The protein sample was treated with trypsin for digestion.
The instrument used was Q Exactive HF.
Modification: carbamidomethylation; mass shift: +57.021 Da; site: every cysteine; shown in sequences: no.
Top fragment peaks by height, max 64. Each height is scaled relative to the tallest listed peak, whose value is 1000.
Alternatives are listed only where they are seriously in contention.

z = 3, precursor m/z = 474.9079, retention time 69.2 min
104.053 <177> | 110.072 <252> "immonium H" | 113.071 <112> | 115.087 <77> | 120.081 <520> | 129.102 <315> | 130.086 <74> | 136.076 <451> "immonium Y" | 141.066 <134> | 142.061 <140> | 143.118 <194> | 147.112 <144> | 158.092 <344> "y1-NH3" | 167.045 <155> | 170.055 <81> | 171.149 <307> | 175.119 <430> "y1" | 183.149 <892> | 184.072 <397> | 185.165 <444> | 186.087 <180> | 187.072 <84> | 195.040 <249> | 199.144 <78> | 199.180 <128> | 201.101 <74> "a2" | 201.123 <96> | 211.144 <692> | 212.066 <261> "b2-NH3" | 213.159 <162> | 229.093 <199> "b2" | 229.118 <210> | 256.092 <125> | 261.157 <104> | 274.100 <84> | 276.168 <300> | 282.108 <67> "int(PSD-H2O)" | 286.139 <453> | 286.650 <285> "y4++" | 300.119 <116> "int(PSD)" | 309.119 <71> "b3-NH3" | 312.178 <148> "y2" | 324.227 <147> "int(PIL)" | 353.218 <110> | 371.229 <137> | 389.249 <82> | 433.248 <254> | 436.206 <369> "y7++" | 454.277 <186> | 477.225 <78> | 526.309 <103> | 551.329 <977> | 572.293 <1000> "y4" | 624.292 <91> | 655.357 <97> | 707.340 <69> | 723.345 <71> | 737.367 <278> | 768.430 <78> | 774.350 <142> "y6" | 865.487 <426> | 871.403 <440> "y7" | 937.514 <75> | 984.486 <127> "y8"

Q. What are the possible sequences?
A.
1. NNPILPSDPYHR (0.99)
Further peaks fit a co-eluting peptide: NAADSVPLEHITR, charge 3, m/z 474.92; its peaks: 186.087: b2; 276.168: y2; 389.249: y3; 526.309: y4; 768.430: y6; 865.487: y7